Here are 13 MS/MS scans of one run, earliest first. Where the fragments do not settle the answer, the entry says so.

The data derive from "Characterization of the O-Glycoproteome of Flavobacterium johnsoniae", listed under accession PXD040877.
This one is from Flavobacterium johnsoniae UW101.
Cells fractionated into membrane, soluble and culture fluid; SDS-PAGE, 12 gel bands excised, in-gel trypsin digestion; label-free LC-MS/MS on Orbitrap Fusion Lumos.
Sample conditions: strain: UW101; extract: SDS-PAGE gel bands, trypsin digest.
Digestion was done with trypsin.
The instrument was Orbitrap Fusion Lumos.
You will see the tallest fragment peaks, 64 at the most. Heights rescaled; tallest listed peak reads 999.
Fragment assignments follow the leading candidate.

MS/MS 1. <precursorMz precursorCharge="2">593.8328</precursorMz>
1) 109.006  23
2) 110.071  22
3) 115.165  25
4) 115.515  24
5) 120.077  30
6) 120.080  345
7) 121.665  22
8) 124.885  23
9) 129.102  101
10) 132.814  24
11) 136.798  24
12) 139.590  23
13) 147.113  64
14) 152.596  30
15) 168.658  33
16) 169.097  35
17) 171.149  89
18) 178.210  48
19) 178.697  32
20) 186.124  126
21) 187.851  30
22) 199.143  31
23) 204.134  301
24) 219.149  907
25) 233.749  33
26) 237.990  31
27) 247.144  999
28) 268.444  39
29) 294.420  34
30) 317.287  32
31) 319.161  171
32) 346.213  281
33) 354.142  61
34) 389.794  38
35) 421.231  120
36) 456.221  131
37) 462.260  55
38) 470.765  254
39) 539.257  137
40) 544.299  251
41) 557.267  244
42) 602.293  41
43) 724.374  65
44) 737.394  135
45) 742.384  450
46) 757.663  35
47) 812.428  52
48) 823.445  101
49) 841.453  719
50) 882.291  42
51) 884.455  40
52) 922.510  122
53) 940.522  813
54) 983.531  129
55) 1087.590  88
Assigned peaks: 147.11 (y1 +K); 204.13 (y2 +G); 319.16 (y3 +D); 456.22 (y4 +H); 557.27 (y5 +T); 742.38 (y6 +K[+57.0215]); 841.45 (y7 +V); 421.23 (y7²⁺); 940.52 (y8 +V); 470.77 (y8²⁺); 1087.59 (y9 +F); 544.30 (y9²⁺); 247.14 (b2 +VF); 346.21 (b3 +V); 983.53 (b8); 129.10 (y1-H2O); 186.12 (y2-H2O); 539.26 (y5-H2O); 724.37 (y6-H2O); 823.45 (y7-H2O); 922.51 (y8-H2O); 219.15 (a2); 171.15 (int VV-CO); 199.14 (int VV); 354.14 (int THD); 110.07 (immonium H); 120.08 (immonium F)
Proposed sequence: VFVVK[+57.0215]THDGK, fairly high
Formula: C54H87N15O15 | Calculated monoisotopic mass: 1185.6506 Da | Bond coverage: 9 of 9 | Observed mass: 1185.651 Da

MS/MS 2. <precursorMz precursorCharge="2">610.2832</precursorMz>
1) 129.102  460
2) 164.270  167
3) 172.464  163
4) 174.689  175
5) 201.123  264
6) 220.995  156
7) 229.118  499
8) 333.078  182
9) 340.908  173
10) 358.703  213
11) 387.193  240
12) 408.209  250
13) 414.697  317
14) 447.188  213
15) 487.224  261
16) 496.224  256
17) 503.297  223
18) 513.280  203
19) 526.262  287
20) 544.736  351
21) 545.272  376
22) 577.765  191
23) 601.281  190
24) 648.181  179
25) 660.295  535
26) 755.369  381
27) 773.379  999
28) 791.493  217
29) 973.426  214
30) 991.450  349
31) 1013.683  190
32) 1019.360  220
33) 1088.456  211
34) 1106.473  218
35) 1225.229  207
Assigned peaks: 408.21 (y4); 545.27 (y5 +H); 660.30 (y6 +D); 773.38 (y7 +L); 387.19 (y7²⁺); 991.45 (y8 +W[+31.9898]); 496.22 (y8²⁺); 1106.47 (y9 +D); 229.12 (b2 +ID); 447.19 (b3 +W[+31.9898]); 129.10 (y1-H2O); 755.37 (y7-H2O); 487.22 (y8-H2O²⁺); 1088.46 (y9-H2O); 544.74 (y9-H2O²⁺); 201.12 (a2); 601.28 (precursor-H2O²⁺)
Proposed sequence: IDW[+31.9898]LDHSSSK, fairly high
Formula: C52H78N14O20 | Calculated monoisotopic mass: 1218.5517 Da | Bond coverage: 6 of 9 | Observed mass: 1218.552 Da

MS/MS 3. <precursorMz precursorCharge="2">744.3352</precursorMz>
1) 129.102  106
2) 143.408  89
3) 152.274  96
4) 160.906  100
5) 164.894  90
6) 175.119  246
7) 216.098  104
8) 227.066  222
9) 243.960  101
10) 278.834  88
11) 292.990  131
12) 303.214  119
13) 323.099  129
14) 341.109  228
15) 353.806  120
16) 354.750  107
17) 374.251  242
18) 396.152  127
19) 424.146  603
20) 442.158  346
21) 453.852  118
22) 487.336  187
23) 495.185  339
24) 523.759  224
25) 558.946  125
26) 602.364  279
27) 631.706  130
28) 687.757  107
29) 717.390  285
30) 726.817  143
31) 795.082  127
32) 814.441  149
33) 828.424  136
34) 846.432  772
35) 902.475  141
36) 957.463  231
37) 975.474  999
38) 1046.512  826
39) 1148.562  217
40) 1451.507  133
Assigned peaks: 175.12 (y1 +R); 303.21 (y2 +K); 374.25 (y3 +A); 487.34 (y4 +I); 602.36 (y5 +D); 717.39 (y6 +D); 846.43 (y7 +E); 975.47 (y8 +E); 1046.51 (y9 +A); 523.76 (y9²⁺); 227.07 (b2 +EN[-17.0265]); 341.11 (b3 +N); 442.16 (b4 +T); 828.42 (y7-H2O); 957.46 (y8-H2O); 323.10 (b3-H2O); 424.15 (b4-H2O); 495.19 (b5-H2O); 216.10 (int NT)
Proposed sequence: EN[-17.0265]NTAEEDDIAKR, low; alternatively ENN[-17.0265]TAEEDDIAKR, very low
Observed mass: 1486.656 Da

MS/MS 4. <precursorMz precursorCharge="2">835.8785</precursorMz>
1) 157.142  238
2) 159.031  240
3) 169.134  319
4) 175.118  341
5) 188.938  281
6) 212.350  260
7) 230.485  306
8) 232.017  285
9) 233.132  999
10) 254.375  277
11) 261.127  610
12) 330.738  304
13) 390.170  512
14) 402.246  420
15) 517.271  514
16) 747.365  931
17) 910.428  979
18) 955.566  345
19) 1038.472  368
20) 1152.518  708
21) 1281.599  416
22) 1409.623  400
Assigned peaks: 175.12 (y1 +R); 402.25 (y3 +NI); 517.27 (y4 +D); 747.37 (y6 +TE); 910.43 (y7 +Y); 1038.47 (y8 +Q); 1152.52 (y9 +N); 1409.62 (y11 +EQ); 261.13 (b2 +M[+15.9949]L); 390.17 (b3 +E); 233.13 (a2)
Proposed sequence: M[+15.9949]LEQNQYTEDNIR at M+1, high
Formula: C68H108N20O27S | Calculated monoisotopic mass: 1668.7413 Da | Bond coverage: 9 of 12 | Observed mass: 1669.742 Da (M+1 peak)

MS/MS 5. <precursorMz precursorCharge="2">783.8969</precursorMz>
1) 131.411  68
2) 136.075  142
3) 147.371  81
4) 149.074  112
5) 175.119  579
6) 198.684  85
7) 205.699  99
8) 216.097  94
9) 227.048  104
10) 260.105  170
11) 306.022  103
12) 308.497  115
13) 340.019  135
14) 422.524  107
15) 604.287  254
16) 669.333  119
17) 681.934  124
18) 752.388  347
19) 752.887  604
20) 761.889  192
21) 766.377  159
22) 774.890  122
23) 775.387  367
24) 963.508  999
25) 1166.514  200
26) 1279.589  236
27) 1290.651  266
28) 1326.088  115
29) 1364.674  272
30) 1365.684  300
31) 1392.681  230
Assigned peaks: 175.12 (y1 +R); 963.51 (y8); 260.11 (b2 +MQ); 604.29 (b5 +STR); 1166.51 (b10); 1279.59 (b11 +L); 1392.68 (b12 +I); 1290.65 (y11-NH3); 1364.67 (a12); 774.89 (precursor-H2O²⁺); 775.39 (precursor-NH3²⁺); 216.10 (int QS); 136.08 (immonium Y); 1365.68 (a12+i)
Proposed sequence: MQSTRPAGC[+71.0371]YLIR, very low
Observed mass: 1565.779 Da

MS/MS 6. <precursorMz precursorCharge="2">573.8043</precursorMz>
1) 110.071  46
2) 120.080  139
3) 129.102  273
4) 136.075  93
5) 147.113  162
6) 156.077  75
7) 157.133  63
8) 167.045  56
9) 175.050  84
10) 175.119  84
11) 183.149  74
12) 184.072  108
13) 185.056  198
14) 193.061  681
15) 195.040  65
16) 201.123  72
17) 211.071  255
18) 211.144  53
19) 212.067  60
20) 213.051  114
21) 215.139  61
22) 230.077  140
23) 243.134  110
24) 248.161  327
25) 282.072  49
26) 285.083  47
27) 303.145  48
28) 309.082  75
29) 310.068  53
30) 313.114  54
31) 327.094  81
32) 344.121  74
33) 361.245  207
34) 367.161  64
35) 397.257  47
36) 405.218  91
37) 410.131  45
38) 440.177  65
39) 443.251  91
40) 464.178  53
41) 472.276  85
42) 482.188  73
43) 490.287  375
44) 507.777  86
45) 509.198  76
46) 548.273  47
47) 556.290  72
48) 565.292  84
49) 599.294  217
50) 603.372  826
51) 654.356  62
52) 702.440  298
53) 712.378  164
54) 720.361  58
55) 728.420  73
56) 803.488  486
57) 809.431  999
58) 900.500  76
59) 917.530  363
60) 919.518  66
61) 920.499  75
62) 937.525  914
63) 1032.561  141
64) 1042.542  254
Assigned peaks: 147.11 (y1 +K); 248.16 (y2 +T); 361.25 (y3 +I); 490.29 (y4 +E); 603.37 (y5 +I); 702.44 (y6 +V); 803.49 (y7 +T); 917.53 (y8 +N); 1032.56 (y9 +N[+0.9840]); 230.08 (b2 +NN[+0.9840]); 344.12 (b3 +N); 129.10 (y1-H2O); 472.28 (y4-H2O); 900.50 (y8-NH3); 507.78 (y9-H2O²⁺); 212.07 (b2-H2O); 213.05 (b2-NH3); 327.09 (b3-NH3); 565.29 (precursor-NH3²⁺); 443.25 (int TVIE)
Proposed sequence: NN[+0.9840]NTVIEITK, medium; alternatively N[+0.9840]NNTVIEITK, very low
Observed mass: 1145.594 Da

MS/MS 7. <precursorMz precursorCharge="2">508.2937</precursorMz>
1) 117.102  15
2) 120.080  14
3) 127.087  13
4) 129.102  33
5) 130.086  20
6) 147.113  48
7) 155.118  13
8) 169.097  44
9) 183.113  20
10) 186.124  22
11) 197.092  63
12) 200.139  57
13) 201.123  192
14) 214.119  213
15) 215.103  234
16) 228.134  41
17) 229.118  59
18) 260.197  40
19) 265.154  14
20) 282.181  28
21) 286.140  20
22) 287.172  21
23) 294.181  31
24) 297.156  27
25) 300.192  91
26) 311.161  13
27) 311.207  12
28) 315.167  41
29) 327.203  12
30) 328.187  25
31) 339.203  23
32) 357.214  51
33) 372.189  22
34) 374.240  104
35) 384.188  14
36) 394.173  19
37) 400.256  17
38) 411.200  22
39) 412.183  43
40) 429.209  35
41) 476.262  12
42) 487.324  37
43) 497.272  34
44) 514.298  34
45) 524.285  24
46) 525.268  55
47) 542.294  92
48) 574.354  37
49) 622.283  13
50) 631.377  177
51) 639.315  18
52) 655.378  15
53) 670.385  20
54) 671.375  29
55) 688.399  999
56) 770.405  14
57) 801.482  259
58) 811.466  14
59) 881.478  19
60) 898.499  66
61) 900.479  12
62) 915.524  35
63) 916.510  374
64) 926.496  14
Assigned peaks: 147.11 (y1 +K); 260.20 (y2 +I); 374.24 (y3 +N); 487.32 (y4 +L); 574.35 (y5 +S); 631.38 (y6 +G); 688.40 (y7 +G); 801.48 (y8 +L); 916.51 (y9 +N[+0.9840]); 215.10 (b2 +VN[+0.9840]); 328.19 (b3 +L); 129.10 (y1-H2O); 130.09 (y1-NH3); 357.21 (y3-NH3); 670.39 (y7-H2O); 671.38 (y7-NH3); 898.50 (y9-H2O); 197.09 (b2-H2O); 311.16 (b3-NH3); 300.19 (a3); 183.11 (int SL-H2O); 200.14 (int LN-CO); 201.12 (int SL); 228.13 (int LN); 229.12 (int N[+0.9840]L); 286.14 (int N[+0.9840]LG); 297.16 (int SLN-H2O); 315.17 (int SLN); 372.19 (int GSLN)
Proposed sequence: VN[+0.9840]LGGSLNIK, fairly high
Formula: C44H78N12O15 | Calculated monoisotopic mass: 1014.5710 Da | Bond coverage: 9 of 9 | Observed mass: 1014.573 Da

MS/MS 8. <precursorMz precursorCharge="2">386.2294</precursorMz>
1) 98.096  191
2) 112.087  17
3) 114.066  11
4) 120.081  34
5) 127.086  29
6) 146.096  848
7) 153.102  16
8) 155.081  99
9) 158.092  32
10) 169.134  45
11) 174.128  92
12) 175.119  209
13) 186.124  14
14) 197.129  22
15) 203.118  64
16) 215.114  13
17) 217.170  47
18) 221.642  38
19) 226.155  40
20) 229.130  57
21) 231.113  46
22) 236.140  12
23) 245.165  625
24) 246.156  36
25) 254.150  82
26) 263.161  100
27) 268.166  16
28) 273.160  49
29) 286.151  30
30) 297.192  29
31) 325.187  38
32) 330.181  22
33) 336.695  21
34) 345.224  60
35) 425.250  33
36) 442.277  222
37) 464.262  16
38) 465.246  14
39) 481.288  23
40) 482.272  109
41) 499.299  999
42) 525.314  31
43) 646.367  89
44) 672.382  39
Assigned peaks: 175.12 (y1 +R); 246.16 (y2 +A); 345.22 (y3 +V); 442.28 (y4 +P); 221.64 (y4²⁺); 499.30 (y5 +G); 646.37 (y6 +F); 273.16 (b2 +[+26.0157]-VF); 330.18 (b3 +G); 158.09 (y1-NH3); 229.13 (y2-NH3); 425.25 (y4-NH3); 482.27 (y5-NH3); 98.10 (a1); 245.17 (a2); 127.09 (int GP-CO); 155.08 (int GP); 169.13 (int PV-CO); 197.13 (int PV); 254.15 (int GPV); 268.17 (int PVA); 325.19 (int GPVA); 112.09 (immonium R-NH3); 120.08 (immonium F)
Proposed sequence: [+26.0157]-VFGPVAR, medium
Observed mass: 770.444 Da

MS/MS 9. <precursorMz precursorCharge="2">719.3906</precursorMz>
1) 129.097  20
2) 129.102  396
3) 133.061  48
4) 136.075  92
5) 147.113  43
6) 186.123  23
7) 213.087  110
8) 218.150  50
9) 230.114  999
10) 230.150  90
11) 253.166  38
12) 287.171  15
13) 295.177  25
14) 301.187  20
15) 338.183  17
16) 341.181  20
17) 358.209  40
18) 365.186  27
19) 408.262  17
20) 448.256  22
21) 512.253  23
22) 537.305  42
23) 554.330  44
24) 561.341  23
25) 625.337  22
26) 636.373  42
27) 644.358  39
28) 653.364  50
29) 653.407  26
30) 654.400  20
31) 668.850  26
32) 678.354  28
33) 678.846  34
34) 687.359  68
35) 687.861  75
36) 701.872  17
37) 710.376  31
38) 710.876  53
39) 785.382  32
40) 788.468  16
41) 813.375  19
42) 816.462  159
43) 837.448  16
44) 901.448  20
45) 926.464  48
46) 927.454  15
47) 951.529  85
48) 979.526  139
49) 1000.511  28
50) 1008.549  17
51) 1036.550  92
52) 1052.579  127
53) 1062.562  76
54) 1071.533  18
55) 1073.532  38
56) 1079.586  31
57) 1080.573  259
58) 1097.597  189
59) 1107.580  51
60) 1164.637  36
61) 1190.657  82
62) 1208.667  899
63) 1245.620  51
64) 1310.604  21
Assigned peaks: 133.06 (y1 +N); 230.11 (y2 +P); 358.21 (y3 +K); 785.38 (y6 +YYT); 554.33 (b4); 816.46 (b6 +VY); 979.53 (b7 +Y); 1080.57 (b8 +T); 1208.67 (b9 +K); 653.36 (b10²⁺ +P); 213.09 (y2-NH3); 341.18 (y3-NH3); 295.18 (b2-NH3); 408.26 (b3-NH3); 537.31 (b4-NH3); 636.37 (b5-NH3); 1062.56 (b8-H2O); 1190.66 (b9-H2O); 644.36 (b10-H2O²⁺); 788.47 (a6); 951.53 (a7); 1052.58 (a8); 710.88 (precursor-NH3²⁺); 230.15 (int TK); 136.08 (immonium Y)
Proposed sequence: [+42.0106]-LRLEVYYTKPN, fairly high
Formula: C67H104N16O19 | Calculated monoisotopic mass: 1436.7664 Da | Bond coverage: 7 of 10 | Observed mass: 1436.767 Da

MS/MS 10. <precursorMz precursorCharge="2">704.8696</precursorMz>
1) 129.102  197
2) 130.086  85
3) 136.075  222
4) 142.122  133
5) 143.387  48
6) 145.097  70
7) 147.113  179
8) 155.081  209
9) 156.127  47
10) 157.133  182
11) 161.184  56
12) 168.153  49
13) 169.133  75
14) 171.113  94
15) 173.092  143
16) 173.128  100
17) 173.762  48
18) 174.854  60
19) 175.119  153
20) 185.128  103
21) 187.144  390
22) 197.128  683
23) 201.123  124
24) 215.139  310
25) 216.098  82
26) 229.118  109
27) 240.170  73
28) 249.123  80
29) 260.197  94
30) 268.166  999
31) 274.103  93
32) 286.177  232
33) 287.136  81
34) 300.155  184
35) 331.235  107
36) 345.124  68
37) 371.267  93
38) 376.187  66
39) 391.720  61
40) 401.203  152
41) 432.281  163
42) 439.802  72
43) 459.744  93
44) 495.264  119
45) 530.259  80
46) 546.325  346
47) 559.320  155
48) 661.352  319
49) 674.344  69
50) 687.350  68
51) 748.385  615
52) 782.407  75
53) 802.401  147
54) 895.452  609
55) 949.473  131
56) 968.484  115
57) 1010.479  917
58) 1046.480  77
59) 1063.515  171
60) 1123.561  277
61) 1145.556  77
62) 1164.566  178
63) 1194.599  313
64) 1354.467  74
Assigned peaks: 147.11 (y1 +K); 260.20 (y2 +L); 331.24 (y3 +A); 432.28 (y4 +T); 546.33 (y5 +N); 895.45 (y8 +FSN[+0.9840]); 1010.48 (y9 +D); 1123.56 (y10 +L); 1194.60 (y11 +A); 215.14 (b2 +LT); 286.18 (b3 +A); 661.35 (b6 +LDF); 748.39 (b7 +S); 129.10 (y1-H2O); 130.09 (y1-NH3); 197.13 (b2-H2O); 268.17 (b3-H2O); 187.14 (a2); 145.10 (int TA-CO); 155.08 (int TA-H2O); 157.13 (int AL-CO); 173.09 (int TA); 185.13 (int AL); 201.12 (int LD-CO); 216.10 (int NT); 229.12 (int LD); 287.14 (int NTA); 300.16 (int ALD); 376.19 (int LDF); 401.20 (int TALD)
Proposed sequence: LTALDFSN[+0.9840]NTALK, fairly high; alternatively LTALDFSNN[+0.9840]TALK, very low
Formula: C62H101N15O22 | Calculated monoisotopic mass: 1407.7246 Da | Bond coverage: 11 of 12 | Observed mass: 1407.725 Da

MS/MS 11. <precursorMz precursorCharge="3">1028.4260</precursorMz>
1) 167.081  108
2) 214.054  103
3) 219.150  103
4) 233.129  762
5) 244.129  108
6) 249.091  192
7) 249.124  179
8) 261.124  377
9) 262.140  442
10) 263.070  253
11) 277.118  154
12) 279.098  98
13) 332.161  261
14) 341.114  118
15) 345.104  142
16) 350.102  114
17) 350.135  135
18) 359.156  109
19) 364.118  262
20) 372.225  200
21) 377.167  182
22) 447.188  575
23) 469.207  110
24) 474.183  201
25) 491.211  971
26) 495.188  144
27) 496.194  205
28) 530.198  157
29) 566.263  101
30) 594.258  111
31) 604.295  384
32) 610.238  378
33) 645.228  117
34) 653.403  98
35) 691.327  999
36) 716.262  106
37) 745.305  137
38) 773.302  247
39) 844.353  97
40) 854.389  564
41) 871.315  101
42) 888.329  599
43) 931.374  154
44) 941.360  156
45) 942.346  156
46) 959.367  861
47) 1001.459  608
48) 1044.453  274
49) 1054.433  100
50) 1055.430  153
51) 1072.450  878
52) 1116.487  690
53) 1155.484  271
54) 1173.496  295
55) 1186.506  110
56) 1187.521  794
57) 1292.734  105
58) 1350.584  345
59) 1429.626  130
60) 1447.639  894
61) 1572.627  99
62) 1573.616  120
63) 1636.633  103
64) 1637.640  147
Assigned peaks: 262.14 (y2 +DK); 377.17 (y3 +D); 491.21 (y4 +N); 604.30 (y5 +I); 691.33 (y6 +S); 854.39 (y7 +Y); 1001.46 (y8 +F); 1116.49 (y9 +D); 1187.52 (y10 +A); 1350.58 (y11 +Y); 1447.64 (y12 +P); 496.19 (b4); 610.24 (b5 +N); 773.30 (b6 +Y); 888.33 (b7 +D); 959.37 (b8 +A); 1072.45 (b9 +L); 1173.50 (b10 +T); 1636.63 (b14); 244.13 (y2-H2O); 359.16 (y3-H2O); 474.18 (y4-NH3); 1429.63 (y12-H2O); 941.36 (b8-H2O); 942.35 (b8-NH3); 1054.43 (b9-H2O); 1055.43 (b9-NH3); 1155.48 (b10-H2O); 1572.63 (b14-CH4SO); 745.31 (a6); 931.37 (a8); 1044.45 (a9); 233.13 (int PY-CO); 249.09 (int TM[+15.9949]); 261.12 (int PY); 263.07 (int M[+15.9949]D); 279.10 (int YD); 332.16 (int PYA); 345.10 (int NDD); 350.10 (int M[+15.9949]DS); 350.14 (int YDA); 364.12 (int TM[+15.9949]D); 447.19 (int PYAD); 530.20 (int DHNY); 594.26 (int PYADF); 1637.64 (b14+i)
Proposed sequence: GWDHNYDALTM[+15.9949]DSNPYADFYSINDDK, high
Formula: C135H183N33O49S | Calculated monoisotopic mass: 3082.2563 Da | Bond coverage: 18 of 25 | Observed mass: 3082.256 Da

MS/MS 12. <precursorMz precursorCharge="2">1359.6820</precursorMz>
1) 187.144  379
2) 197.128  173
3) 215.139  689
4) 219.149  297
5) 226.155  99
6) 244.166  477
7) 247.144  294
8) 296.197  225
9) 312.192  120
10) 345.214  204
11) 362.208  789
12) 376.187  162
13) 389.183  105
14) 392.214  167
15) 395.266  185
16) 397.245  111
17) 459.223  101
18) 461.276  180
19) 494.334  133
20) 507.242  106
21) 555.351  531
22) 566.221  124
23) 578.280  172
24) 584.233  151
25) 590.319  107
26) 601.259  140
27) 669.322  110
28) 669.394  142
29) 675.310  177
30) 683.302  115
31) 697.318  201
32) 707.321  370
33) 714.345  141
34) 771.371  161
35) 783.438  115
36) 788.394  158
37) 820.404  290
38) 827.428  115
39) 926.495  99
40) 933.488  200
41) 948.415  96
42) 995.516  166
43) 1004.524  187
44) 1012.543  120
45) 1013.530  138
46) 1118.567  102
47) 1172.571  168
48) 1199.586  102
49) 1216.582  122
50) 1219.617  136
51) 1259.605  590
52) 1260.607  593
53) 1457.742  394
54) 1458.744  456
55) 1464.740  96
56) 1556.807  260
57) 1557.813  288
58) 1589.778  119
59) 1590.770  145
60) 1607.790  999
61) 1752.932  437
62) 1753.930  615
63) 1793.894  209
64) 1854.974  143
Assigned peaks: 244.17 (y2 +PK); 345.21 (y3 +T); 555.35 (y5 +PL); 669.39 (y6 +N); 783.44 (y7 +N); 1012.54 (y9 +TQ); 1172.57 (y10 +C[+57.0215]); 1259.61 (y11 +S); 1457.74 (y13 +VV); 1556.81 (y14 +V); 1752.93 (y16 +PV); 215.14 (b2 +TI); 362.21 (b3 +F); 461.28 (b4 +V); 590.32 (b5 +E); 226.16 (y2-H2O); 995.52 (y9-NH3); 197.13 (b2-H2O); 948.42 (b8-H2O); 187.14 (a2); 296.20 (int PVV); 312.19 (int PLT); 376.19 (int FVE); 395.27 (int PVVV); 397.25 (int TPVV); 494.33 (int PVVVV); 1260.61 (y11+i); 1458.74 (y13+i); 1557.81 (y14+i); 1753.93 (y16+i)
Proposed sequence: TIFVEN[+0.9840]C[+57.0215]TPVVVVSC[+57.0215]TQNNPLTPK, medium; alternatively TIFVENC[+57.0215]TPVVVVSC[+57.0215]TQNNPLTPK at M+1, very low
Observed mass: 2717.349 Da

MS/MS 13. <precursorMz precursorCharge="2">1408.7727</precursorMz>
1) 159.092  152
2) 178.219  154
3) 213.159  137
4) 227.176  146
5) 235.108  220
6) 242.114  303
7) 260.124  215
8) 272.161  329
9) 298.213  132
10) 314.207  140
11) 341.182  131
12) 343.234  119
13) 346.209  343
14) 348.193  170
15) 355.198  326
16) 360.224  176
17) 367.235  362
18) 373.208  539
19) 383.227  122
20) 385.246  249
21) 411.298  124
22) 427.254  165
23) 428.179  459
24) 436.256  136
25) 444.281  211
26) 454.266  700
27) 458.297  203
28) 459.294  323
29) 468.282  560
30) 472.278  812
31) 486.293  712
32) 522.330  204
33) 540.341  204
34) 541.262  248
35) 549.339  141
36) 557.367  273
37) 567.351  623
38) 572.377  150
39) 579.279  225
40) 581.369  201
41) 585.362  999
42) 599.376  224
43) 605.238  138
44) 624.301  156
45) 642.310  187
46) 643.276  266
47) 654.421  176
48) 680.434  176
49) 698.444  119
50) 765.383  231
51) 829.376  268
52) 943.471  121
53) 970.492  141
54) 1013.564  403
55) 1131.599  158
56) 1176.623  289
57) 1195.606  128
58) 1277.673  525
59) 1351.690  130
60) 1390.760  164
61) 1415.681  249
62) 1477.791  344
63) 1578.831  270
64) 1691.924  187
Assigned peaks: 346.21 (y4); 459.29 (y5 +I); 572.38 (y6 +I); 1013.56 (y11); 1176.62 (y12 +Y); 1277.67 (y13 +T); 1390.76 (y14 +L); 1477.79 (y15 +S); 1578.83 (y16 +T); 1691.92 (y17 +I); 213.16 (b2 +LV); 314.21 (b3 +T); 472.28 (b5 +SA); 585.36 (b6 +L); 698.44 (b7 +I); 272.16 (y3-NH3); 383.23 (b4-H2O); 454.27 (b5-H2O); 567.35 (b6-H2O); 680.43 (b7-H2O); 444.28 (a5); 557.37 (a6); 227.18 (int LI); 242.11 (int TSA-H2O); 260.12 (int TSA); 298.21 (int ALI); 373.21 (int TSAL); 385.25 (int SALI); 428.18 (int PNTD); 541.26 (int PNTDI); 642.31 (int PNTDIT)
Proposed sequence: LVTSALIPNTDITSLTYSN[-17.0265]GSLIIGAAK, medium
Observed mass: 2815.531 Da